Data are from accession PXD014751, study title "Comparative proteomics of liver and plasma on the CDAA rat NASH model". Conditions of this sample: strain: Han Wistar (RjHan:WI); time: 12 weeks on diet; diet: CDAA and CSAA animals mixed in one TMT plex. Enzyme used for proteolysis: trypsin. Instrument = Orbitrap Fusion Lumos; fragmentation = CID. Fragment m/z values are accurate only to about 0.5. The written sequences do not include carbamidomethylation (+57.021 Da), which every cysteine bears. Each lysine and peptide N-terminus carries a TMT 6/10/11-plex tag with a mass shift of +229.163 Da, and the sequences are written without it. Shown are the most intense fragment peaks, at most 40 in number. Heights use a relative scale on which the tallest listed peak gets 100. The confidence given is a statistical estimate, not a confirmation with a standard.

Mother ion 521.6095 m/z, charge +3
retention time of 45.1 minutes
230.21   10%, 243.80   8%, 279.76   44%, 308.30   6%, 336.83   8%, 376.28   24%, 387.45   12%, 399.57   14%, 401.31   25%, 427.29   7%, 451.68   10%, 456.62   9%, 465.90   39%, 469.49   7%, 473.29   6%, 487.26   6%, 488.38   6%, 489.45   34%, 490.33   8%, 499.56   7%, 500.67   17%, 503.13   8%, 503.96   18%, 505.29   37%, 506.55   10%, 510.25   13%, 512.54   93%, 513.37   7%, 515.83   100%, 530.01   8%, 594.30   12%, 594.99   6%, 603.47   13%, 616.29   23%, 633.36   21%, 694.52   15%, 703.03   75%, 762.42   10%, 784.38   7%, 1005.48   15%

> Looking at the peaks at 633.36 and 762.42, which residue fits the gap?
The residue mass of glutamate (E) is 129.04, which matches the gap of 129.06.

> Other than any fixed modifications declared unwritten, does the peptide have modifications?
None.

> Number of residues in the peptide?
The peptide is 9 residues long.

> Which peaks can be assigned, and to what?
y1: 376.28
y2: 505.29
y3: 633.36
y4: 762.42
y6: 1005.48
y6²⁺: 503.13
b3²⁺: 279.76
b4²⁺: 336.83
b5²⁺: 401.31
b6²⁺: 465.90
b7²⁺: 530.01
b8²⁺: 594.30
y2-H2O: 487.26
y2-NH3: 488.38
y3-NH3: 616.29
b5-NH3: 784.38
b6-H2O²⁺: 456.62
prec-H2O³⁺: 515.83

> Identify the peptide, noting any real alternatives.
1) RGDNEEQEK (prob. 0.99)